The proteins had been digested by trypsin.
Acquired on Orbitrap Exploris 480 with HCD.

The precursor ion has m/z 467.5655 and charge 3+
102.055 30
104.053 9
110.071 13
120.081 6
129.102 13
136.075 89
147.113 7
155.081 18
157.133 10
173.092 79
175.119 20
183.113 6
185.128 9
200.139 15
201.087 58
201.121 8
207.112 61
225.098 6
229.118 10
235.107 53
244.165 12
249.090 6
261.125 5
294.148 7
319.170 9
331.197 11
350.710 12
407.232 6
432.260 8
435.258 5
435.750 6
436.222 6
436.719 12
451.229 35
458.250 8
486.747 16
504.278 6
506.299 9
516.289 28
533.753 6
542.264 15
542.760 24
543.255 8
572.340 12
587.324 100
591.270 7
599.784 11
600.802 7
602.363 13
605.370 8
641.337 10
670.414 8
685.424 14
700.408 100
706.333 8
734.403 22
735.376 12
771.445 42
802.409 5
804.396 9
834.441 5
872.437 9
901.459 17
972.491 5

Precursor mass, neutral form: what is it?
1399.675 Da. Working: subtract the proton mass 1.00728 from the m/z, then multiply by 3.

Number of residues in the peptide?
The peptide has 12 residues.

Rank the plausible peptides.
1. AEVEAPYHDLTR - 99%

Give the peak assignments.
m/z 136.075: Y immonium
m/z 173.092: a(2)
m/z 201.087: b(2)
m/z 451.229: y(7)++
m/z 102.055: E immonium
m/z 542.760: y(9)-NH3++
m/z 175.119: y(1)
m/z 901.459: y(7)
m/z 486.747: y(8)++
m/z 542.264: y(9)-H2O++
m/z 110.071: H immonium
m/z 641.337: y(5)
m/z 804.396: y(6)
m/z 600.802: y(10)++
m/z 504.278: y(4)
m/z 972.491: y(8)
Probable second peptide in the scan: YAIANNLR/2 at m/z 467.76, with b(2) 235.107, y(4) 516.289, y(5) 587.324, y(6) 700.408, y(7) 771.445